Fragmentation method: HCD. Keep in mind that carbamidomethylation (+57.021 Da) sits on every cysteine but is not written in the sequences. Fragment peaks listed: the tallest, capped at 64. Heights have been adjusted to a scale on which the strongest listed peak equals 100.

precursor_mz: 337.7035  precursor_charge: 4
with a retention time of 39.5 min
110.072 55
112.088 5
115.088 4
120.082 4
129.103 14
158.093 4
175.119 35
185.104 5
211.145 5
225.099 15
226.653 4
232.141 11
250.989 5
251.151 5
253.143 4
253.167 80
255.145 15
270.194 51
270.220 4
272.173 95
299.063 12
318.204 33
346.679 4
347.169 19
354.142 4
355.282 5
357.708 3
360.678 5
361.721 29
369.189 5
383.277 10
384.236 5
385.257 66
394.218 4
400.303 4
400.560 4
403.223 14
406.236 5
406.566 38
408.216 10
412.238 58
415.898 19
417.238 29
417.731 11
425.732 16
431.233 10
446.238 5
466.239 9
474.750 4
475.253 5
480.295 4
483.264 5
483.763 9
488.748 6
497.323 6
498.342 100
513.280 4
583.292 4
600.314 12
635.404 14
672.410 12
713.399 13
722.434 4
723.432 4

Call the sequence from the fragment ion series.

In neutral form, the 4+ precursor at m/z 337.7035 has a mass of 1346.785 Da.

Stepping through the y ions from the C-terminus, beginning from water plus a proton (19.018):
y1 175.119: +156.101 = R
y2 272.173: +97.054 = P
y3 385.257: +113.084 = L/I
y4 498.342: +113.085 = L/I
y5 635.404: +137.062 = H
y6 722.434: +87.030 = S
From the end of the y ladder to the whole peptide (MH+): 625.36 = an unassigned stretch

b series, N-terminal end first, starting from the mass of a proton (1.007):
b2 270.194: +269.187 = a gap consistent with L/I + R
b3 383.277: +113.083 = L/I
b4 497.323: +114.046 = N
b6 713.399: +216.076 = a gap consistent with D + T, or E + S

b 497.323 plus y 722.434 differs from the neutral mass plus two protons by 129.04 = E

Partial sequence: {269.187}LNESHLLPR. Each L may be isoleucine.

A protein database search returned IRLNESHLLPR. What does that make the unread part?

269.187 = IR (calculated 269.185)
Total: 1346.778 Da calculated, 1346.785 Da from the precursor.

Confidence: 99%
Ions assigned: 175.119 is y1, 272.173 is y2, 385.257 is y3, 498.342 is y4, 635.404 is y5, 318.204 is y5^2+, 722.434 is y6, 361.721 is y6^2+, 483.264 is y8^2+, 412.238 is y10^3+, 270.194 is b2, 383.277 is b3, 497.323 is b4, 713.399 is b6, 425.732 is b7^2+, 158.093 is y1-NH3, 255.145 is y2-NH3, 417.238 is y7-H2O^2+, 417.731 is y7-NH3^2+, 474.750 is y8-NH3^2+, 253.167 is b2-NH3, 480.295 is b4-NH3, 355.282 is a3, 211.145 is internal-LP, 225.099 is internal-SH, 251.151 is internal-HL, 354.142 is internal-ESH, 384.236 is internal-RLN, 513.280 is internal-RLNE, 110.072 is imm(H), 112.088 is imm(R-NH3), 475.253 is y8-NH3^2+ iso1